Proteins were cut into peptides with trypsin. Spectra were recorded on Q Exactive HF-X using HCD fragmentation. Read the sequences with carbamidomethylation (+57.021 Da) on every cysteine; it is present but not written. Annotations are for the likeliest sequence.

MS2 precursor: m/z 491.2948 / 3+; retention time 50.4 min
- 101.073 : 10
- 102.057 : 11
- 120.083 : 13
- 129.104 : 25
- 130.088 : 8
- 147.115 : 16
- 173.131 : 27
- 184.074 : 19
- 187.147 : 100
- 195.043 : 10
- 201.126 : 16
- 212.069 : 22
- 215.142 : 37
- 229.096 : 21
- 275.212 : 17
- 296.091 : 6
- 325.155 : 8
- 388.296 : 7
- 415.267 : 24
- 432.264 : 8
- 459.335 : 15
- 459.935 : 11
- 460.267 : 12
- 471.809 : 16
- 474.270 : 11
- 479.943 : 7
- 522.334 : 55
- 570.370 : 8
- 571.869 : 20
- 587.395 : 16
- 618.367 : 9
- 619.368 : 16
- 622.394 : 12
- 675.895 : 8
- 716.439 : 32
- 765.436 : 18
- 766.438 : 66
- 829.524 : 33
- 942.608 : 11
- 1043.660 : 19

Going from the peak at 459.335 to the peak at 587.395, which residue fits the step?
Spacing 128.060 -> glutamine (Q), residue mass 128.059.

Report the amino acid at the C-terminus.
Lysine [K].

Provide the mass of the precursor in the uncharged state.
From (m/z − 1.00728) × 3 we get 1470.863 Da.

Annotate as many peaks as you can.
147.115 [y1], 275.212 [y2], 388.296 [y3], 459.335 [y4], 587.395 [y5], 716.439 [y6], 829.524 [y7], 415.267 [y7^2], 942.608 [y8], 471.809 [y8^2], 1043.660 [y9], 522.334 [y9^2], 571.869 [y10^2], 622.394 [y11^2], 229.096 [b2], 129.104 [y1-H2O], 130.088 [y1-NH3], 570.370 [y5-NH3], 212.069 [b2-NH3], 173.131 [int TV-CO], 187.147 [int TL-CO], 201.126 [int TV], 215.142 [int TL], 101.073 [Q immonium], 102.057 [E immonium]

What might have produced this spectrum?
- NNTVTLLEQAIKK | almost certain

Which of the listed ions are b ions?
b2.